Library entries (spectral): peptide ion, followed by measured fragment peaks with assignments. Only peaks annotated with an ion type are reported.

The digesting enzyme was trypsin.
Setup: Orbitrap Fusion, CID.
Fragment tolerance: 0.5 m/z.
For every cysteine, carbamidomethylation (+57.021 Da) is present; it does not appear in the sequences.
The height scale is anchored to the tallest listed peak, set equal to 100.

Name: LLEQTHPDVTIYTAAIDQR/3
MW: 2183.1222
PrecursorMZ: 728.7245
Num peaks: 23
303.2 47 y2
418.3 24 y3
469.3 15 y8 2+
531.3 56 y4
532.3 16 y4 isotope
559.0 9 b10-H2O 2+
602.4 100 y5
603.4 30 y5 isotope
615.4 17 b11-H2O 2+
624.5 20 b11 2+
673.4 46 y6
674.3 20 y6 isotope
706.0 20 b12 2+
756.6 21 b13 2+
774.4 49 y7
775.5 22 y7 isotope
783.2 50 b14-H2O 2+
792.2 28 b14 2+
827.7 44 b15 2+
937.5 48 y8
938.4 10 y8 isotope
941.7 26 b17 2+
1134.6 9 b10
Confidence: near certain

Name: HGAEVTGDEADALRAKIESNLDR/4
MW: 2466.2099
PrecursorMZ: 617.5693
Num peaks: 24
395.2 22 b4
494.3 51 b5
579.3 32 b17 3+
595.3 47 b6
596.4 20 b6 isotope
604.3 54 y5
605.3 20 y5 isotope
652.4 17 b7
658.0 26 y11 2+
658.9 29 y18 3+
693.6 37 y12 2+
733.4 42 y6
747.7 30 b15 2+
751.1 100 y13 2+
765.4 36 b22 3+
767.3 44 b8
768.4 16 b8 isotope
777.5 64 y14-H2O 2+ or y22 3+
786.7 94 y14 2+
811.5 50 b16 2+
846.4 16 y7
851.1 25 y15 2+
896.4 21 b9
937.3 55 y17 2+
Confidence: near certain

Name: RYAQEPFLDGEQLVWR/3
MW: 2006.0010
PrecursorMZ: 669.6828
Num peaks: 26
351.3 6 y5 2+
361.3 60 y2
362.2 16 y2 isotope
446.7 9 b7 2+
460.3 33 y3
503.5 28 b8 2+
519.2 10 b4
558.5 11 y9 2+
561.0 10 b9 2+
573.3 17 y4
648.3 31 b5
649.3 9 b5 isotope
680.7 11 y11 2+
701.4 17 y5
702.4 7 y5 isotope
718.0 21 b12 2+
774.6 36 b13 2+
824.1 100 b14 2+
887.5 17 y7
888.5 10 y7 isotope
892.5 13 b7
893.6 9 b7 isotope
917.2 30 b15 2+ or y15-H2O 2+
1002.5 17 y8
1003.6 11 y8 isotope
1005.5 10 b8
Confidence: near certain

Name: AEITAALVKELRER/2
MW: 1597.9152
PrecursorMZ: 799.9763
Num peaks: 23
522.0 26 y8 2+
556.3 16 y4-NH3
557.5 20 b6 or y9 2+
573.2 41 y4
643.7 26 y11 2+
652.5 21 b7-H2O
670.5 22 b7
685.4 23 y5-NH3
700.1 100 y12 2+
813.5 15 y6-NH3
830.4 27 y6
912.5 16 y7-NH3
929.6 26 y7
930.5 14 y7 isotope
1025.6 13 y8-NH3
1026.6 39 b10
1027.7 24 b10 isotope
1042.7 15 y8
1096.7 16 y9-NH3
1268.7 14 y11-NH3
1295.9 17 b12
1424.9 31 b13
1425.8 32 b13 isotope
Confidence: near certain

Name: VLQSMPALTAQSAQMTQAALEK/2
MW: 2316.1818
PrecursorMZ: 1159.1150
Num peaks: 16
760.4 29 y7
941.6 10 b9
945.5 13 y18 2+
1012.7 11 b10
1019.7 28 y9
1090.6 8 y10
1122.6 13 b11-H2O
1177.7 27 y11
1288.7 10 y12-NH3
1305.8 21 y12
1376.8 26 y13
1477.8 35 y14
1478.9 23 y14 isotope
1590.9 16 y15
1758.9 79 y17
1760.0 100 y17 isotope
Confidence: near certain

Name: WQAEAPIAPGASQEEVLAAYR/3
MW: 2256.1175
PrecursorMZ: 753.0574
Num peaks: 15
338.2 19 y2
409.2 21 y3
480.2 18 y4
586.2 18 b5
593.4 24 y5
692.4 10 y6
696.1 100 y13 2+
731.5 38 y14 2+
796.3 27 b7
797.2 10 b7 isotope
833.0 16 b16 2+
836.7 11 y16 2+
867.5 50 b8
868.4 26 b8 isotope
960.6 13 b19 2+
Confidence: near certain